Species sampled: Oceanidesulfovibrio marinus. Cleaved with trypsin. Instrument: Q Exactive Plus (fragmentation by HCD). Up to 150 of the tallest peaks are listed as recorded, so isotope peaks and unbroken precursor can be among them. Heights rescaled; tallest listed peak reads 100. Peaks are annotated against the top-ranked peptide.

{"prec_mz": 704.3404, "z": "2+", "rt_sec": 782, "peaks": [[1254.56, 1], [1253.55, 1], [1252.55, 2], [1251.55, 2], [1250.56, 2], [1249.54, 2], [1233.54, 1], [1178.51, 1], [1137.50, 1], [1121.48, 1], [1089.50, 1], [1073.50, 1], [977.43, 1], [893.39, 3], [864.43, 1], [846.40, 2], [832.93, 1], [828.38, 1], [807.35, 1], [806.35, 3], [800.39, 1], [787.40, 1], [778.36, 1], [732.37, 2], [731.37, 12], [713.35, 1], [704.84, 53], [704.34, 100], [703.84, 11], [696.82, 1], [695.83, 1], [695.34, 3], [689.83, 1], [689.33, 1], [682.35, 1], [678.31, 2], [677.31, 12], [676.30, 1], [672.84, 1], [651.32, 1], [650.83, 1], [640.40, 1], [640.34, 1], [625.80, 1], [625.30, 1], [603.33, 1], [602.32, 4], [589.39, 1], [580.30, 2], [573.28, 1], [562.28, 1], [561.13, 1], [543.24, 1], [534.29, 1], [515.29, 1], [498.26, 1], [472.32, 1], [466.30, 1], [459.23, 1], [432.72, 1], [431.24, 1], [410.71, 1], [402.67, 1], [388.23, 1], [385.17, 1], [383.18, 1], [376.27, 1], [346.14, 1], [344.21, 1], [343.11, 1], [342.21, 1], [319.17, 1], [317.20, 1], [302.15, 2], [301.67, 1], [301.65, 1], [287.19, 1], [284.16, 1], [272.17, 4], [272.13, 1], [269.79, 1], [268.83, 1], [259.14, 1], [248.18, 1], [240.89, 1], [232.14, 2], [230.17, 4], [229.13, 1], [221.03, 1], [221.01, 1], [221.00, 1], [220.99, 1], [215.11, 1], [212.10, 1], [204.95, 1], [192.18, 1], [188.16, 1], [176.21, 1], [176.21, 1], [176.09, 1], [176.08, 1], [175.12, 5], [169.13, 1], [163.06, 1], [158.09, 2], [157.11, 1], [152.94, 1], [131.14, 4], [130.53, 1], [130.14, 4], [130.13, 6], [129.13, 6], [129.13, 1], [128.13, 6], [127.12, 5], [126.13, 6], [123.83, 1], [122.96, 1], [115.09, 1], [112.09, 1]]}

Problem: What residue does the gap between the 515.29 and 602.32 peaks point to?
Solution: The gap equals 87.03 and corresponds to serine (S), which has a residue mass of 87.03.

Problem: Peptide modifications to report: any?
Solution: Yes, the peptide has a TMT 6/10/11-plex tag on the N-terminus and deamidation on N5.

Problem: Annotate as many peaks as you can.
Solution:
- imm R-NH3, 112.09
- reporter, 126.13
- reporter, 127.12
- reporter, 128.13
- reporter, 129.13
- reporter, 129.13
- reporter, 130.13
- reporter, 130.14
- reporter, 131.14
- y1-H2O, 157.11
- y1-NH3, 158.09
- y1, 175.12
- y2-NH3, 215.11
- whole tag, 230.17
- y2, 232.14
- internal SPV, 284.16
- b1, 287.19
- y3-NH3, 302.15
- y3, 319.17
- b2, 344.21
- b3, 431.24
- y5-NH3, 498.26
- y5, 515.29
- a4, 534.29
- b4, 562.28
- y6, 602.32
- y6 M+1, 603.33
- b5, 677.31
- b5 M+1, 678.31
- precursor-H2O^2, 695.34
- precursor^2, 704.34
- precursor^2 M+1, 704.84
- y7-H2O, 713.35
- y7, 731.37
- y7 M+1, 732.37
- a6, 778.36
- b6, 806.35
- y8-H2O, 828.38
- y8, 846.40
- b7, 893.39
- y9, 977.43
- b9, 1089.50
- y11, 1121.48

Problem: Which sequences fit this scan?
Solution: [TMT6plex]-GGSMN[Deamidated]ESPVSGR [99%]

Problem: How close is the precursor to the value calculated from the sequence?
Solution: Calculation gives m/z 704.3404, hence an error of 0.0 ppm.

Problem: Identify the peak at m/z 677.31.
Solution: m/z 677.31, ion b5, the first 5 residues (GGSMN), charge 1+.